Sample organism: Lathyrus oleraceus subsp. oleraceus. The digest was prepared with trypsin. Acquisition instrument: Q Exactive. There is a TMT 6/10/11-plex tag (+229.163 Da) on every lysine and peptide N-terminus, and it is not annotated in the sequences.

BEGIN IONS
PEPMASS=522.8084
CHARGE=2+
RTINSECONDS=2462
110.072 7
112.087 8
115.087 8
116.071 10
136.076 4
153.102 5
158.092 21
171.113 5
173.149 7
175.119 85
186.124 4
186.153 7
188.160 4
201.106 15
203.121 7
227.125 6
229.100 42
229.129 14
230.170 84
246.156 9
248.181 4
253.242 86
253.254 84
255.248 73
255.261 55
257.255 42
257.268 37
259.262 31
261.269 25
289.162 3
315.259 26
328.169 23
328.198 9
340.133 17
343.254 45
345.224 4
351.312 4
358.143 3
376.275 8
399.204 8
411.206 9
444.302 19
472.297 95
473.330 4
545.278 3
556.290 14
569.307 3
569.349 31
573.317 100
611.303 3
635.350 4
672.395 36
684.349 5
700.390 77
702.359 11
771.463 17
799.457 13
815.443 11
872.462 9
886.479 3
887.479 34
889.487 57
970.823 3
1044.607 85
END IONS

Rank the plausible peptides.
LEPMVAR, 99%

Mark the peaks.
immonium R-NH3 (112.087), y1-NH3 (158.092), y1 (175.119), y2-NH3 (229.129), whole tag (230.170), y2 (246.156), a1 (315.259), int PMV (328.169), y3-NH3 (328.198), int EPM-H2O (340.133), b1 (343.254), y3 (345.224), int EPM (358.143), int PMVA (399.204), a2 (444.302), b2 (472.297), y5-NH3 (556.290), b3 (569.349), y5 (573.317), a4 (672.395), y6-H2O (684.349), b4 (700.390), y6 (702.359), a5 (771.463), b5 (799.457), parent (1044.607)

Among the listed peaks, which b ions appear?
b1, b2, b3, b4 and b5.

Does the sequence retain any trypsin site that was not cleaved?
Count: 0.